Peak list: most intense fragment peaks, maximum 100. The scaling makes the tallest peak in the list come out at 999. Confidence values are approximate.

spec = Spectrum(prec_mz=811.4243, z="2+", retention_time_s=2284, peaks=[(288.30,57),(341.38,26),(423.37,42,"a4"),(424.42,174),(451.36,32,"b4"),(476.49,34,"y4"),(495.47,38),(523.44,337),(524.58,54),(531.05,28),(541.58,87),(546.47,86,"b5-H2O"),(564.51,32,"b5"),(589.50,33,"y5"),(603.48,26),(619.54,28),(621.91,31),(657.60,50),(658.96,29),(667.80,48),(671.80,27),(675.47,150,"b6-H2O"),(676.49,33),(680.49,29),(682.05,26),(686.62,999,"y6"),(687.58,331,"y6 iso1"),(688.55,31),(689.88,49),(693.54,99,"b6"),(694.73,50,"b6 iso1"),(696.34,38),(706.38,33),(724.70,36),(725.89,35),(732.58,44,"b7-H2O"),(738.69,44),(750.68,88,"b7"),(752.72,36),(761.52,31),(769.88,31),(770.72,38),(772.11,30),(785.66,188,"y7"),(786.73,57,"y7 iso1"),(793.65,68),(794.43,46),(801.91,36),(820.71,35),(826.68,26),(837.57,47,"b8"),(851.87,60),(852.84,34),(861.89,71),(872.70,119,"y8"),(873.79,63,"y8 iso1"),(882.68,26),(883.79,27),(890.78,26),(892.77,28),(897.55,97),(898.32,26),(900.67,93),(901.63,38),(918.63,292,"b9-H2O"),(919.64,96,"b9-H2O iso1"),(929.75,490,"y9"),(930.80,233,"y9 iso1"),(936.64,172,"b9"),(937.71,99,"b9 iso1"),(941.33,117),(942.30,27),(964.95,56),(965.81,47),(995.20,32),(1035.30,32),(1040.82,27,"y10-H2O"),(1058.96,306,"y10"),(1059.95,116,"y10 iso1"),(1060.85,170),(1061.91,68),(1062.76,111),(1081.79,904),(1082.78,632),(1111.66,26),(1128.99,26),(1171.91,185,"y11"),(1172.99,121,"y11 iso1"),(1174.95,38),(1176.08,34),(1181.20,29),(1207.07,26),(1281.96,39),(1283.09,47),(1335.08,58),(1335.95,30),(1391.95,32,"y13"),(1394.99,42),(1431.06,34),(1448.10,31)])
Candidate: TEGYLEGSVPLSTLR - near certain, 99%
Formula: C71H116N18O25
Theoretical neutral mass: 1620.8359 Da
Precursor mass error: -1.1 ppm
Explained intensity: 48%
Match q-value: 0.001

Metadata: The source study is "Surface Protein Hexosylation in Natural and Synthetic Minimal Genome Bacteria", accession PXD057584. The study covers Mycoplasmoides genitalium G37 and Mycoplasma mycoides subsp. capri str. GM12. The sample: strain: JCVI-Syn3A; material: membrane-enriched cell fraction; genotype: synthetic minimal genome; medium: SP4 medium with 3 mg/mL maltose; time: stationary phase; extract: trypsin/Lys-C digest, C18 cleanup. Protein digestion was performed with trypsin. The spectra were recorded on LTQ Orbitrap Velos Pro. Fragments were measured at unit resolution, so match them within 0.5 m/z.